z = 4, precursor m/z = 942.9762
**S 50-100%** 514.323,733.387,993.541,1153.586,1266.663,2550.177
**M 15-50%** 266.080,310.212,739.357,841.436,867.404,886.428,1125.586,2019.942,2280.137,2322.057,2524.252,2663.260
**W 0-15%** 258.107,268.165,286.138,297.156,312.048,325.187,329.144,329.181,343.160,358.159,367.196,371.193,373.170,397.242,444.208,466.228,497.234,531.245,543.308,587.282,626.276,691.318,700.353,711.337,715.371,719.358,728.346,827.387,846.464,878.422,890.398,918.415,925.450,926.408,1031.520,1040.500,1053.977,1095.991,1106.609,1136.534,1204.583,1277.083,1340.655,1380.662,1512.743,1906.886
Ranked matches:
1. TSWNIHQPGEGDVREEALSTGGLDLIFLPGLGFDK (prob. 90%)
Modified residues: none | Chemical formula: C169H258N44O54 | Monoisotopic mass: 3767.8795 Da | Intensity explained: 45% | Cleavages seen: 14 of 34 | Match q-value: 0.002 | Residues whose order the peaks leave open: T1-H6, P8-V13, R14-E16, T20-G22, L23-D24, P29-L31, G32-K35
Fragment annotation: 268.165 (internal LPG) | 286.138 (internal GLD) | 325.187 (internal PGLG) | 329.181 (internal TGGL) | 343.160 (internal GGLD) | 367.196 (y7++) | 466.228 (y4) | 587.282 (internal PGLGFD) | 711.337 (b13++) | 715.371 (y7-H2O) | 733.387 (y7) | 739.357 (b6) | 846.464 (y8) | 867.404 (b7) | 918.415 (b16++) | 993.541 (y9) | 1053.977 (b19++) | 1095.991 (b20-NH3++) | 1106.609 (y10) | 1906.886 (b17) | 2019.942 (b18) | 2322.057 (b22) | 2550.177 (b24) | 2663.260 (b25)

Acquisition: Source species: Mus musculus. Recorded for this sample: strain: NOD; material: pancreatic islets. Digested with trypsin. Instrument for these spectra: timsTOF. Where isotope peaks gave a fragment's charge, it was converted to its singly charged m/z.